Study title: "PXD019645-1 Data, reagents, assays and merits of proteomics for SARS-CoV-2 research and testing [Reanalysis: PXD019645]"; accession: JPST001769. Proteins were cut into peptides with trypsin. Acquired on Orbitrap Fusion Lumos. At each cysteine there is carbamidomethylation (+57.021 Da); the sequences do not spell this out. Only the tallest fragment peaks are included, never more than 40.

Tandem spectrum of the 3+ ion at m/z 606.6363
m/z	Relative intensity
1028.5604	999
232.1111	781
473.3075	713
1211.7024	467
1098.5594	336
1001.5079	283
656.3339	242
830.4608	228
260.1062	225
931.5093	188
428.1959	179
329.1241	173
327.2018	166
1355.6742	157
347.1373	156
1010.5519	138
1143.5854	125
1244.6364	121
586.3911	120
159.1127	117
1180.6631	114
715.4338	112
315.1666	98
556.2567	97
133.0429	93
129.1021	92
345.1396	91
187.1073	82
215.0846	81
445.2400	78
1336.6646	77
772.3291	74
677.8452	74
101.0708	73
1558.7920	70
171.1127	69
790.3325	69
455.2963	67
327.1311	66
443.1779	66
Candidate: CVSVQTDPTDEIPTKK, 0.99
Elemental formula: C76H128N20O29S
Precursor error: -0.3 ppm
Stretches of unproven order: C1-V2, V4-Q5, P13-K16
Peak identities: 101.0708 = imm(Q), 129.1021 = y_1-H2O, 133.0429 = a_1, 159.1127 = int(VS-CO), 187.1073 = int(VS), 232.1111 = a_2, 260.1062 = b_2, 315.1666 = int(SVQ), 327.1311 = int(QTD-H2O), 327.2018 = int(PTK), 329.1241 = b_3-H2O, 345.1396 = int(QTD), 347.1373 = b_3, 428.1959 = b_4-H2O, 443.1779 = int(PTDE), 455.2963 = y_4-H2O, 473.3075 = y_4, 556.2567 = b_5-H2O, 586.3911 = y_5, 677.8452 = y_12-H2O^2, 715.4338 = y_6, 772.3291 = b_7-H2O, 790.3325 = b_7, 830.4608 = y_7, 931.5093 = y_8, 1010.5519 = y_9-H2O, 1028.5604 = y_9, 1143.5854 = y_10, 1244.6364 = y_11, 1355.6742 = y_12-NH3, 1558.7920 = y_14